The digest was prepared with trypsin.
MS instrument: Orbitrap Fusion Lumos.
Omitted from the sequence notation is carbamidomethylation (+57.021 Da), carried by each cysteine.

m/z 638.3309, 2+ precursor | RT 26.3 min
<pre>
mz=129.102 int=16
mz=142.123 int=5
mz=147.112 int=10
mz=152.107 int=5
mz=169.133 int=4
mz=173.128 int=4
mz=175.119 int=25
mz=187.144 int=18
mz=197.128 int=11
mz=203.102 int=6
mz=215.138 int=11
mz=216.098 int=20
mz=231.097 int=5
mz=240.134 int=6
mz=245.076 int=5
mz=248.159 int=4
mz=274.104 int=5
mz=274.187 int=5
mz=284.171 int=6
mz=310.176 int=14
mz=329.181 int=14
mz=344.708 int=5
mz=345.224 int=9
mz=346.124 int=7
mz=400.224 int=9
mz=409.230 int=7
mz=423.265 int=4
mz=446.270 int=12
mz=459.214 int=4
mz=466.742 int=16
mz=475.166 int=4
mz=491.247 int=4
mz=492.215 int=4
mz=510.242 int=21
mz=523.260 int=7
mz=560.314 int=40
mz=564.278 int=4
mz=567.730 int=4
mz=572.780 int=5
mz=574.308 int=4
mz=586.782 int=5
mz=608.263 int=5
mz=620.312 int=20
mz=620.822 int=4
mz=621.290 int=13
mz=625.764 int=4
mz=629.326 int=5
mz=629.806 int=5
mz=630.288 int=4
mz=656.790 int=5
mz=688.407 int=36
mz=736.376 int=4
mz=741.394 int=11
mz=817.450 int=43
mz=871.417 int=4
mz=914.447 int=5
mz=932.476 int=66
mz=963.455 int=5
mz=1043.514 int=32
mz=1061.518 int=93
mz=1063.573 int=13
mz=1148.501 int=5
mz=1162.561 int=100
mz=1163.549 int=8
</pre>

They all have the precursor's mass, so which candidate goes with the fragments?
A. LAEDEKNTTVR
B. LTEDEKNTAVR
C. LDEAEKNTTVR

(B)
Matched b and y ions per candidate: 3 for A, 14 for B and 3 for C.

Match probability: 0.99
What each peak is: y1 (175.119) | y2 (274.187) | y3 (345.224) | y4 (446.270) | y5 (560.314) | y6 (688.407) | y6^2 (344.708) | y7 (817.450) | y7^2 (409.230) | y8 (932.476) | y8^2 (466.742) | y9 (1061.518) | y10 (1162.561) | b2 (215.138) | y7-H2O^2 (400.224) | y9-H2O (1043.514) | y10-H2O^2 (572.780) | b2-H2O (197.128) | a2 (187.144) | parent-H2O^2 (629.326) | internal TE-CO (203.102) | internal NT (216.098) | internal TE (231.097) | internal ED (245.076) | internal TED (346.124) | internal TEDE (475.166)